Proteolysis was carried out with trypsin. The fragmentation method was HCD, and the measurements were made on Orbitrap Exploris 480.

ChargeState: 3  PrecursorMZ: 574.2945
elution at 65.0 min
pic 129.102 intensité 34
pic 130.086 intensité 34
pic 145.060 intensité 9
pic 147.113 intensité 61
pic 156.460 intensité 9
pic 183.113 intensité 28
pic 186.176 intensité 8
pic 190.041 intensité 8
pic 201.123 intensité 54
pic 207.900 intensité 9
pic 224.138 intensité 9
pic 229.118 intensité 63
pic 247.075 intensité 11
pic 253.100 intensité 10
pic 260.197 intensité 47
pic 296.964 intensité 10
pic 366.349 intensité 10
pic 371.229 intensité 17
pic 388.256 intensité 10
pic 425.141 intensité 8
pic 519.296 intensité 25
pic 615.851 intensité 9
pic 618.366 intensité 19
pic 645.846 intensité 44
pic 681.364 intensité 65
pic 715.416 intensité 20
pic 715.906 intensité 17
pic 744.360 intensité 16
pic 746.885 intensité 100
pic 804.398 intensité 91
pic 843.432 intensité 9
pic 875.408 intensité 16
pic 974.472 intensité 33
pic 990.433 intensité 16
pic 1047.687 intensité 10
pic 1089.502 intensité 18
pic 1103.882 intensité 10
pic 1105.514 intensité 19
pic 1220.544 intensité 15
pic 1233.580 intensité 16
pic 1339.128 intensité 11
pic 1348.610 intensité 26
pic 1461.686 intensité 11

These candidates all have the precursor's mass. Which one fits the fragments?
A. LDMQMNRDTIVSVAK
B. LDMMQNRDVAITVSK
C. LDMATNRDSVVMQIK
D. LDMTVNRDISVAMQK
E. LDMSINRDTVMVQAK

Select C (LDMATNRDSVVMQIK).

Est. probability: 99%
Matched peaks:
129.102	y1-H2O
130.086	y1-NH3
147.113	y1
201.123	a2
229.118	b2
247.075	int(DM)
260.197	y2
371.229	y3-NH3
388.256	y3
519.296	y4
618.366	y5
645.846	y11(2+)
681.364	y12(2+)
746.885	y13(2+)
804.398	y14(2+)
1461.686	b13